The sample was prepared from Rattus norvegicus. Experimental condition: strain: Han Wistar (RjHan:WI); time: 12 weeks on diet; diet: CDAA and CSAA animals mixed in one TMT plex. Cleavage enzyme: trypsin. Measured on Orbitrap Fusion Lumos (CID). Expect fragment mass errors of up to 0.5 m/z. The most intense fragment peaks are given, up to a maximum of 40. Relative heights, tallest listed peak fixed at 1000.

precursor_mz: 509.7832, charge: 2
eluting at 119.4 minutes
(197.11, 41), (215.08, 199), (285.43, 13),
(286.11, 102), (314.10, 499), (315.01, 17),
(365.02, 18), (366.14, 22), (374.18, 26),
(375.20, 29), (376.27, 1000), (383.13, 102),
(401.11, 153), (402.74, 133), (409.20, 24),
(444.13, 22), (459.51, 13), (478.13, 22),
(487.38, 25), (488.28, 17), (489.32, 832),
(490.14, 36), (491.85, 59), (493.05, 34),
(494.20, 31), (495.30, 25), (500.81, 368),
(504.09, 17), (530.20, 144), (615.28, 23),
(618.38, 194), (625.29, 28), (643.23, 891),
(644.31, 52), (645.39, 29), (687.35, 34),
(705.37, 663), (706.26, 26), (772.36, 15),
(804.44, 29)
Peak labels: 376.27 = y1+, 643.23 = b6+, 489.32 = y2+, 705.37 = y4+, 314.10 = b3+, 500.81 = precursor-H2O++, 215.08 = b2+, 618.38 = y3+, 401.11 = b4+, 530.20 = b5+, 402.74 = y5++, 286.11 = a3+, 383.13 = b4-H2O+, 644.31 = b6+ M+1, 197.11 = b2-H2O+, 490.14 = y2+ M+1, 687.35 = y4-H2O+, 804.44 = y5+, 625.29 = b6-H2O+, 706.26 = y4+ M+1, 615.28 = a6+
Proposed peptide: (+42.01)-GDVSELK(+229.16) (very strong, 99%)
Calculated monoisotopic mass: 1017.5545 Da
Matched intensity: 92%
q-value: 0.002
Observed mass: 1017.552 Da
Order not shown by the fragments: G1-D2